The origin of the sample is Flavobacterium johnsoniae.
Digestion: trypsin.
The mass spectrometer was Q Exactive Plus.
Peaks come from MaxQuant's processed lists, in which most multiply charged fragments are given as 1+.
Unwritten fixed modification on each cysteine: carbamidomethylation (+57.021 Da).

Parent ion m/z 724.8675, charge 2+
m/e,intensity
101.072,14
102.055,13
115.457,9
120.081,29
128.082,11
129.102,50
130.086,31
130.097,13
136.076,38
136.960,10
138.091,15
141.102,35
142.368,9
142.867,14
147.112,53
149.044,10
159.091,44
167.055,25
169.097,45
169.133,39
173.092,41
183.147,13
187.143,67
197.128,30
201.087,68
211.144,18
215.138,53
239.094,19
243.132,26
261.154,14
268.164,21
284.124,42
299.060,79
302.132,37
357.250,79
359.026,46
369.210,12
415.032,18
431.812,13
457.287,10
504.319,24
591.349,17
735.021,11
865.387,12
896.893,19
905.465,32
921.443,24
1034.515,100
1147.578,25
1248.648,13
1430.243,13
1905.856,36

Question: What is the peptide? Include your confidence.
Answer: AETLEDQASFPIK 99%

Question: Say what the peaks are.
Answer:
y1 147.112
y3 357.250
y4 504.319
y5 591.349
y8 905.465
y9 1034.515
y10 1147.578
y11 1248.648
b2 201.087
b3 302.132
y1-18 129.102
y1-17 130.086
b3-18 284.124
a2 173.092
Q immonium 101.072
E immonium 102.055
F immonium 120.081

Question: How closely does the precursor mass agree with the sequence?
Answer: Error in ppm: +0.7 (calculated m/z 724.8670).

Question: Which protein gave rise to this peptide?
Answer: Methylamine utilization protein MauG (SAMN05444388_10944, A0A1M5RXI6), residues 147 to 159.

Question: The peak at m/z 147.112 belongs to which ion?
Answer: m/z 147.112 is labelled y1, which refers to the last residue (K), charge 1+.

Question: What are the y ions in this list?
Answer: y1, y3, y4, y5, y8, y9, y10 and y11.